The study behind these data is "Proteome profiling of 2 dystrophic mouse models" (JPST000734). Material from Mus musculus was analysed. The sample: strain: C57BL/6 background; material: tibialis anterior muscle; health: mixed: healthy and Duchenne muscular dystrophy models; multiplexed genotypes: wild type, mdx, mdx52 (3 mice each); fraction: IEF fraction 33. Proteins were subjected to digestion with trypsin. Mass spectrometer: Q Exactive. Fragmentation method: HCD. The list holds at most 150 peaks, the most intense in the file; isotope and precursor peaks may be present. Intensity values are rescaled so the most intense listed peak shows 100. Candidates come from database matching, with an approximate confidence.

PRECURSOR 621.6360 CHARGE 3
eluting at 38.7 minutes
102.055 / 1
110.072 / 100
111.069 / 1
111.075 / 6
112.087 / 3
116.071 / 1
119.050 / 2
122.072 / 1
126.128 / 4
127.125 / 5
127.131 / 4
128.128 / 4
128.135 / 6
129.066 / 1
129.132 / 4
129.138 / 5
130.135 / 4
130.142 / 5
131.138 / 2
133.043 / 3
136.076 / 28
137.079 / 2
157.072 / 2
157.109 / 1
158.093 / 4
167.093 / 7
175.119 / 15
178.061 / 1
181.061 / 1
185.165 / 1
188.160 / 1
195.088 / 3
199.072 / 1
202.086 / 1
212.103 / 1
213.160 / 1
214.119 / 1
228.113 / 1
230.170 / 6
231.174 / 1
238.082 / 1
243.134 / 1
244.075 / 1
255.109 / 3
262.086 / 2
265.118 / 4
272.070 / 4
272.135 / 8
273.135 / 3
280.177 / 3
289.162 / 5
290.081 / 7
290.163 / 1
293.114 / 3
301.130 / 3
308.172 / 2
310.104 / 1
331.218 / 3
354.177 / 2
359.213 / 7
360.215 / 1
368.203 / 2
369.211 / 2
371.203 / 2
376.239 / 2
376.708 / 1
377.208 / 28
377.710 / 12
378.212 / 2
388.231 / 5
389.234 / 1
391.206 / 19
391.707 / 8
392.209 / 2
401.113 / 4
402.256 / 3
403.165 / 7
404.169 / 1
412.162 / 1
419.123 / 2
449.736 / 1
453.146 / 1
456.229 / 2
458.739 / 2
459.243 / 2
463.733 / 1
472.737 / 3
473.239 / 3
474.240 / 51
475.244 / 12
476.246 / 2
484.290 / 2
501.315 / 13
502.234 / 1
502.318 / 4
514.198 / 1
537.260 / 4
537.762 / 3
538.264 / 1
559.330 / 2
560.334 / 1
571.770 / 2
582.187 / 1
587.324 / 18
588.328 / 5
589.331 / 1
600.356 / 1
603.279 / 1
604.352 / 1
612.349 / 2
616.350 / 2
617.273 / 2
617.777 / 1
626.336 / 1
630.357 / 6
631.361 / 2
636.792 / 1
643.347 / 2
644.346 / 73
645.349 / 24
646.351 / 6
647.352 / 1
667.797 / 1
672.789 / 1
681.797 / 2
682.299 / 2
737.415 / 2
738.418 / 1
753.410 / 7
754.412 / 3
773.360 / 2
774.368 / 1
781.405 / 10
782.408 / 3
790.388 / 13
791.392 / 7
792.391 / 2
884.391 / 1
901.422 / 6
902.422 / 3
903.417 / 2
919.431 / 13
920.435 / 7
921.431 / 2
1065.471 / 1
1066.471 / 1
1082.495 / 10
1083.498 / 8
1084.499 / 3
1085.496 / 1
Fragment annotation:
y1 +R 175.119
y2 +N 289.162
y3 +V 388.231
y4 +L 501.315
y5 +E 630.357
y6 +C[Carbamidomethyl] 790.388
y7 +E 919.431
y8 +Y 1082.495
y12 3+ 502.234
b1 +[TMT6plex]-E 359.213
b2 +D 474.240
b3 +L 587.324
b4 +G 644.346
b5 +H 781.405
b5 2+ 391.206
b6 2+ +Y 472.737
b7 2+ +E 537.260
b8 2+ +C[Carbamidomethyl] 617.273
b9 2+ +E 681.797
y1-H2O 157.109
y1-NH3 158.093
y2-NH3 272.135
y3-NH3 371.203
y4-NH3 484.290
y5-H2O 612.349
y6-NH3 773.360
y7-H2O 901.422
y8-NH3 1065.471
b2-H2O 456.229
b4-H2O 626.336
b6-H2O 2+ 463.733
b9-H2O 2+ 672.789
a1 331.218
a3 559.330
a4 616.350
a5 753.410
internal-GH-CO 167.093
internal-LV-CO 185.165
internal-GH 195.088
internal-LV 213.160
internal-VN 214.119
internal-EL 243.134
internal-EC[Carbamidomethyl]-CO 262.086
internal-YE-CO 265.118
internal-EC[Carbamidomethyl]-H2O 272.070
internal-HY-CO 273.135
internal-EC[Carbamidomethyl] 290.081
internal-YE 293.114
internal-HY 301.130
internal-LGH 308.172
internal-EC[Carbamidomethyl]E-H2O 401.113
internal-C[Carbamidomethyl]EL 403.165
internal-EC[Carbamidomethyl]E 419.123
internal-YEC[Carbamidomethyl] 453.146
internal-YEC[Carbamidomethyl]E 582.187
immonium E 102.055
immonium H 110.072
immonium R-NH3 112.087
immonium C(cam) 133.043
immonium Y 136.076
intact tag 230.170
tag reporter 126.128
tag reporter 127.125
tag reporter 127.131
tag reporter 128.128
tag reporter 128.135
tag reporter 129.132
tag reporter 129.138
tag reporter 130.135
tag reporter 130.142
tag reporter 131.138
immonium H M+1 111.075
immonium Y M+1 137.079
intact tag M+1 231.174
y2 M+1 290.163
b1 M+1 360.215
y3 M+1 389.234
b5 2+ M+1 391.707
b5 2+ M+2 392.209
internal-C[Carbamidomethyl]EL M+1 404.169
b6 2+ M+1 473.239
b2 M+1 475.244
b2 M+2 476.246
y4 M+1 502.318
b7 2+ M+1 537.762
b7 2+ M+2 538.264
a3 M+1 560.334
b3 M+1 588.328
b3 M+2 589.331
b8 2+ M+1 617.777
y5 M+1 631.361
b4 M+1 645.349
b4 M+2 646.351
b4 M+3 647.352
b9 2+ M+1 682.299
a5 M+1 754.412
y6-NH3 M+1 774.368
b5 M+1 782.408
y6 M+1 791.392
y6 M+2 792.391
y7-H2O M+1 902.422
y7 M+1 920.435
y7 M+2 921.431
y8-NH3 M+1 1066.471
y8 M+1 1083.498
y8 M+2 1084.499
y8 M+3 1085.496
Top candidate: [TMT6plex]-EDLGHYEC[Carbamidomethyl]ELVNR
Confidence in the match: firm
Mods: a TMT 6/10/11-plex tag on the N-terminus and carbamidomethylation on C8
Molecular formula: C76[13C]4H124N21[15N]O27S
Precursor mass error: +1.6 ppm
Protein: Obscurin (Obscn, A2AAJ9)
Protein positions: 7124-7136
Protein's organism: Mus musculus
Neutral mass: 1861.886 Da